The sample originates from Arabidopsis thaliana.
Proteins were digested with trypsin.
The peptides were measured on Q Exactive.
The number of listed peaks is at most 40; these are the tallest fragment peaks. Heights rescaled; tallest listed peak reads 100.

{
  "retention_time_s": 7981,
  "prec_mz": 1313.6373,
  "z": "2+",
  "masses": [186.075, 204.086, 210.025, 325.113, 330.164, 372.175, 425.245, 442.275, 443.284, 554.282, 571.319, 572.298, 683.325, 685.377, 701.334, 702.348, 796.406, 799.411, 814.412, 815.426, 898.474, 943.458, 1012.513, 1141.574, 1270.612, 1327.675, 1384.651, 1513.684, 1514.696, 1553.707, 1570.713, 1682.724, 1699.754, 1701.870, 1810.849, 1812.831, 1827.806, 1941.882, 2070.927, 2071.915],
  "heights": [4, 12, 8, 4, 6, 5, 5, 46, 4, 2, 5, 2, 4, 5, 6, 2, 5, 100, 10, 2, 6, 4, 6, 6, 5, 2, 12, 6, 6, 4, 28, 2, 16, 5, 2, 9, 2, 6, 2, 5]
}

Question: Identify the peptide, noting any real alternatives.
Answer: LISELEELEGENEENVPMEPGIR 99%

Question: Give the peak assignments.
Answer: 799.41 y7, 442.28 y4, 1570.71 y14, 1699.75 y15, 1384.65 y12, 814.41 b7, 1812.83 y16, 330.16 int ISE, 1012.51 y9, 898.47 y8, 1141.57 y10, 1514.70 y13 M+1, 1941.88 y17, 1513.68 y13, 1270.61 y11, 425.25 b4-H2O, 372.18 int ELE, 2071.92 y18 M+1, 685.38 b6, 796.41 b7-H2O, 571.32 y5, 1553.71 y14-NH3, 1810.85 b16-NH3, 1682.72 y15-NH3, 554.28 y5-NH3, 2070.93 y18, 702.35 y6

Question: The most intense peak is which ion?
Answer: That peak, m/z 799.411, is y7: the last 7 residues (PMEPGIR), charge 1+.

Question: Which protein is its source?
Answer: Protein TIC 214 (TIC214, P56785), residues 611 to 633.